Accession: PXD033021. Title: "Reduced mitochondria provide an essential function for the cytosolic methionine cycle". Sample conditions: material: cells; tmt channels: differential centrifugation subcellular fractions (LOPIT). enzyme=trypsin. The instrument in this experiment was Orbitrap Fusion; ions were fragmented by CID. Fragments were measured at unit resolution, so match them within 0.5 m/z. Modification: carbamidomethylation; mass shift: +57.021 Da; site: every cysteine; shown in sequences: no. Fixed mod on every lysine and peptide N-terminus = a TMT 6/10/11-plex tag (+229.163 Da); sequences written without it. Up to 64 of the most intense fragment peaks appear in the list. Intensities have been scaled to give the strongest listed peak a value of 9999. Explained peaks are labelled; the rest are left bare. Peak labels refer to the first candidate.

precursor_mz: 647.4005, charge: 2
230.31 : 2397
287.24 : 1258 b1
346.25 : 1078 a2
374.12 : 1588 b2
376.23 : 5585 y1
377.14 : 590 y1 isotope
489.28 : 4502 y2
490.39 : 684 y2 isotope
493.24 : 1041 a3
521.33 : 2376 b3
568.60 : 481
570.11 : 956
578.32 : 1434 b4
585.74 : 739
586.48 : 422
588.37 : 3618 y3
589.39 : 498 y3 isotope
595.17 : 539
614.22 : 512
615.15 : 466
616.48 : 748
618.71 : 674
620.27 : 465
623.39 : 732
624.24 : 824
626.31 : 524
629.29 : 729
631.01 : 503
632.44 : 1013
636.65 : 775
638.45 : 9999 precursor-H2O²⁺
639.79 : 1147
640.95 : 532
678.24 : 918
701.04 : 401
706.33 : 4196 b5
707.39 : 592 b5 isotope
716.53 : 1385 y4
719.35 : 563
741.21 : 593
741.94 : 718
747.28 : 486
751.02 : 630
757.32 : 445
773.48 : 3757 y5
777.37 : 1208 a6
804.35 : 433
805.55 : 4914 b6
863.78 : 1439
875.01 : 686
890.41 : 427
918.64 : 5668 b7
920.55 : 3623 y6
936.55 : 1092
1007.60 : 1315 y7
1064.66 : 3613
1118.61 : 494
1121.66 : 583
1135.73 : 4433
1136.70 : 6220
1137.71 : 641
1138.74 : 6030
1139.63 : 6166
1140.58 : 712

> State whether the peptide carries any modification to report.
No modification to report.

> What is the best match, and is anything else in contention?
GSFGQVLK
Match confidence: high, 99%

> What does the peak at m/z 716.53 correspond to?
The signal at m/z 716.53 is annotated y4: the last 4 residues (QVLK), charge 1+.

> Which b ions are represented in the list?
b1, b2, b3, b4, b5, b6 and b7.

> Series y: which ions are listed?
y1, y2, y3, y4, y5, y6 and y7.

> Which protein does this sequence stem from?
dual-specificity kinase (PAPYR_503, A0ABQ8UVN9), residues 165 to 172.